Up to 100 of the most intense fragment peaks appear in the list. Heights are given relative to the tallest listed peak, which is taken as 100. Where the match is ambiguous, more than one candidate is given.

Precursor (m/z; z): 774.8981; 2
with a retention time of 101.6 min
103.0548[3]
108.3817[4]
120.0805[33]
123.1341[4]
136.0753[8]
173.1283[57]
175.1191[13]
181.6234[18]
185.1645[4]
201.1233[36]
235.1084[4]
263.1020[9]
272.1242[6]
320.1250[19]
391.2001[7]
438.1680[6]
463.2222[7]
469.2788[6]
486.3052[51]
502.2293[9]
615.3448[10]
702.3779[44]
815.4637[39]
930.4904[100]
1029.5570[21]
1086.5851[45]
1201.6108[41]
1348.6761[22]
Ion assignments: y8 at 930.49, a2 at 173.13, y4 at 486.31, y10 at 1086.59, y6 at 702.38, y11 at 1201.61, y7 at 815.46, b2 at 201.12, immonium F at 120.08, y12 at 1348.68, y9 at 1029.56, int(FDG) at 320.13, y1 at 175.12, y5 at 615.34, b5-H2O at 502.23, int(FD) at 263.10, b4 at 463.22, y4-NH3 at 469.28, int(DGV) at 272.12, int(FD-CO) at 235.11
Peptide: SLFDGVDLSEPLTR - confident, 99%
Chemical formula: C68H109N17O24
Share of listed intensity explained: 91%
Cleavages seen: 10 of 13
Precursor neutral mass: 1547.782 Da

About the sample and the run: Sample origin: Arabidopsis thaliana. The sample: genotype: DCS1 overexpression (YFP tag); treatment: immunoprecipitation bait DCS1 (YFP tag). The peptides come from proteins digested with trypsin. Acquisition details: instrument Orbitrap Fusion, fragmentation HCD.